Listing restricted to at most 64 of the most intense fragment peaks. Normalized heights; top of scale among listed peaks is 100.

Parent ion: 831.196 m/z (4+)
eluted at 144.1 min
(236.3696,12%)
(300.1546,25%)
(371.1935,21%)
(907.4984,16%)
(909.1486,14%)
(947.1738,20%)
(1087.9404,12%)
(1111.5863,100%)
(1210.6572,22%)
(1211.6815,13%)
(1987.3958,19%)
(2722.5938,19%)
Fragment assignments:
b3+	300.1546
b4+	371.1935
y8+	907.4984
y26+++	909.1486
y10+	1111.5863
y11+	1210.6572
Candidate: ALDAIIASVTESLKEGDDVALVGFGTFAVKER
Certainty: about even
Other candidates: none
Precursor neutral mass: 3320.755 Da

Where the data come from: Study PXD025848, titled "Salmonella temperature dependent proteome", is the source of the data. organism=Salmonella enterica subsp. enterica serovar Typhimurium str. 14028S. The protein sample was treated with trypsin for digestion. Instrument used: Q Exactive.